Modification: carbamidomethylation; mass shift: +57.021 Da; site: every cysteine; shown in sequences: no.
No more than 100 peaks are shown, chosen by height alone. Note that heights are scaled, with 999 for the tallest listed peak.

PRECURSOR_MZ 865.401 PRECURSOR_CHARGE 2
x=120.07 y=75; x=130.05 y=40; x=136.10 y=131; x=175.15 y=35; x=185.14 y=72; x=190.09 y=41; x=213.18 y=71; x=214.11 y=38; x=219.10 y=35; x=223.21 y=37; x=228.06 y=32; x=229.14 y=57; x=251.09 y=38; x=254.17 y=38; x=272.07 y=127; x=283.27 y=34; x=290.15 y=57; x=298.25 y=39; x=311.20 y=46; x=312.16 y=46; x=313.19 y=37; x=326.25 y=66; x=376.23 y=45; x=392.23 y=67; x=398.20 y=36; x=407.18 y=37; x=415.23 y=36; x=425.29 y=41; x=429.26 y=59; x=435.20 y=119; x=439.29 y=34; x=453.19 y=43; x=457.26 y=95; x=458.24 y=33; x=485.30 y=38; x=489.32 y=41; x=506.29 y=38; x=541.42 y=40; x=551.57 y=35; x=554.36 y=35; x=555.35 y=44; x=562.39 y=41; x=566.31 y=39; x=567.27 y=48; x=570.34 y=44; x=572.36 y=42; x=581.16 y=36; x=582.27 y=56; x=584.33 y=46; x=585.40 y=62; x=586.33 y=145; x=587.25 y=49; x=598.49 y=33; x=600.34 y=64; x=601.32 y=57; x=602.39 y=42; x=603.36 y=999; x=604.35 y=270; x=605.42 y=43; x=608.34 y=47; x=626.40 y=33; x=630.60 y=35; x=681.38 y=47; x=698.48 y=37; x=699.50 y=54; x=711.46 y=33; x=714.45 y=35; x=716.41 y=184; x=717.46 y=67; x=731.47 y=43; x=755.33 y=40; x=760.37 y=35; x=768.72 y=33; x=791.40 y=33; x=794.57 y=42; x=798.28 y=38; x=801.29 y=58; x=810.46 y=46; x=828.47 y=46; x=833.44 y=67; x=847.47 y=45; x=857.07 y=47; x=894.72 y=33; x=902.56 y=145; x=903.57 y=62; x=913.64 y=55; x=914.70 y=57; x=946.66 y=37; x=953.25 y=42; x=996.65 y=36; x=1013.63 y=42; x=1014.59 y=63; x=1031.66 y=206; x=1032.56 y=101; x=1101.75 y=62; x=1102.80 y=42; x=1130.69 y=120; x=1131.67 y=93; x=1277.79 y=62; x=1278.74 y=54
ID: N(+0.98)SSYFVEWIPNNMK
Conf.: confident
Modified residues: deamidation on N1
Matched intensity: 58%
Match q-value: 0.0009
Protein's organism: Toxoplasma gondii
Peak identities: immonium F at 120.07; immonium Y at 136.10; a2 at 175.15; b2-H2O at 185.14; b3-H2O at 272.07; b3 at 290.15; y3 at 392.23; a4 at 425.29; b4-H2O at 435.20; b4 at 453.19; y4-NH3 at 489.32; y4 at 506.29; a5 at 572.36; b5-H2O at 582.27; y5-H2O at 585.40; y5-NH3 at 586.33; y5-NH3 isotope at 587.25; b5 at 600.34; y5 at 603.36; y5 isotope at 604.35; b6-H2O at 681.38; y6-H2O at 698.48; y6 at 716.41; y6 isotope at 717.46; b7-H2O at 810.46; b7 at 828.47; y7 at 902.56; y7 isotope at 903.57; y8-H2O at 1013.63; y8 at 1031.66; y8 isotope at 1032.56; y9 at 1130.69; y9 isotope at 1131.67; y10 at 1277.79; y10 isotope at 1278.74

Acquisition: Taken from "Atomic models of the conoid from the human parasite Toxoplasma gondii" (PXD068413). Organism of origin: Toxoplasma gondii. Cleavage enzyme: trypsin. Data were collected on Orbitrap Eclipse. Fragment m/z values are accurate only to about 0.5.